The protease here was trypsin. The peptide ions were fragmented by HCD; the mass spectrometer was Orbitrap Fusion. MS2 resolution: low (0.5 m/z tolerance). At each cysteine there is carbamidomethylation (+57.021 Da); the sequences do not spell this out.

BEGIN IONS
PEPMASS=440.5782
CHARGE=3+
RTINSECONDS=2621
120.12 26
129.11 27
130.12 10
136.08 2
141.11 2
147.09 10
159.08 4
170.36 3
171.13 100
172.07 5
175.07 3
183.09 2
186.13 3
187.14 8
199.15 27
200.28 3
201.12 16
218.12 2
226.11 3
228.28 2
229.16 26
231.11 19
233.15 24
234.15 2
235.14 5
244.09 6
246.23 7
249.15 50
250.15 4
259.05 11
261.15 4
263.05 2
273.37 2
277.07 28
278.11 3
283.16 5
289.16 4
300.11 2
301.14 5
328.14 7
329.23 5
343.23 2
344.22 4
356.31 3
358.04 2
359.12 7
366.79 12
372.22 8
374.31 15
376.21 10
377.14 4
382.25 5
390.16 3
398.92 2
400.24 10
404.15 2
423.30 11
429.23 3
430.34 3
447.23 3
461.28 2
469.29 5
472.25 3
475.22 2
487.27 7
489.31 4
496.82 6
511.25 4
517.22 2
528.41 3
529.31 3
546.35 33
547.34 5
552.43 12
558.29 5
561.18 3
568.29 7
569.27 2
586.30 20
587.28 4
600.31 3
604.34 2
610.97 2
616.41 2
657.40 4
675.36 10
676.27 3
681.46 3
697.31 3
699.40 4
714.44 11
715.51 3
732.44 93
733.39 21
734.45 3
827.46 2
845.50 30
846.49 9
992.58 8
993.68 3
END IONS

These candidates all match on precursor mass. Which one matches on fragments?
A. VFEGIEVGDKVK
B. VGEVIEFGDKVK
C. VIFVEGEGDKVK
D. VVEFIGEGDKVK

Answer: D

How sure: firm
Identified fragments: 147.09 [y1], 246.23 [y2], 374.31 [y3], 489.31 [y4], 546.35 [y5], 675.36 [y6], 732.44 [y7], 366.79 [y7^2], 845.50 [y8], 423.30 [y8^2], 992.58 [y9], 496.82 [y9^2], 610.97 [y11^2], 199.15 [b2], 328.14 [b3], 475.22 [b4], 129.11 [y1-18], 229.16 [y2-17], 356.31 [y3-18], 472.25 [y4-17], 714.44 [y7-18], 552.43 [y10-18^2], 171.13 [a2], 120.12 [immonium F], 547.34 [y5 isotope], 676.27 [y6 isotope], 715.51 [y7-18 isotope], 733.39 [y7 isotope], 846.49 [y8 isotope], 993.68 [y9 isotope]